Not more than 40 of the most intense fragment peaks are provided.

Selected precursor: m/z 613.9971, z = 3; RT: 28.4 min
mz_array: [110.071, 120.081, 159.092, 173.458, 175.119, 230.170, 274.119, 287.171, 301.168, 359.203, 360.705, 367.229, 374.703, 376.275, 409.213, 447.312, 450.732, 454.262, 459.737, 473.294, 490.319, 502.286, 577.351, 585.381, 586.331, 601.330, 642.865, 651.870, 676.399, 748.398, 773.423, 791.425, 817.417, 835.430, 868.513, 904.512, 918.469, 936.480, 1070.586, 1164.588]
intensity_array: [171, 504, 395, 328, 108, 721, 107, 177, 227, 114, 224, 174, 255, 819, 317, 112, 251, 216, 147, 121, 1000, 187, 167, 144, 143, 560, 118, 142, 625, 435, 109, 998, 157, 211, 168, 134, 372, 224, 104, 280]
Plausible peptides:
#1 [+229.1629]-HSFFSTIDWNK[+229.1629] (99%)
Mods: a TMT 6/10/11-plex tag on the N-terminus and a TMT 6/10/11-plex tag on K11
Formula: C81[13C]8H128N18[15N]2O22
Mass error: -1.4 ppm
Intensity explained: 77%
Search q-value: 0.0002
Protein: Ribosomal protein S6 kinase alpha-3 (RPS6KA3, P51812)
Labelled peaks:
m/z 376.28: y1
m/z 490.32: y2
m/z 676.40: y3
m/z 791.43: y4
m/z 904.51: y5
m/z 367.23: b1
m/z 454.26: b2
m/z 601.33: b3
m/z 301.17: b3++
m/z 748.40: b4
m/z 374.70: b4++
m/z 835.43: b5
m/z 936.48: b6
m/z 1164.59: b8
m/z 473.29: y2-NH3
m/z 817.42: b5-H2O
m/z 409.21: b5-H2O++
m/z 918.47: b6-H2O
m/z 459.74: b6-H2O++
m/z 110.07: imm. H
m/z 120.08: imm. F
m/z 159.09: imm. W
m/z 230.17: intact tag

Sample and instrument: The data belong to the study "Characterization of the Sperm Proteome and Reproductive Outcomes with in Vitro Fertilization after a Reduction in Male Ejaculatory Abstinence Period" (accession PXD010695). Sampled organism(s): Homo sapiens. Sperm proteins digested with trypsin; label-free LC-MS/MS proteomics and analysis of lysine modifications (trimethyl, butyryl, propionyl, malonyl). Proteins were subjected to digestion with trypsin. Which instrument and fragmentation? Orbitrap Fusion and HCD.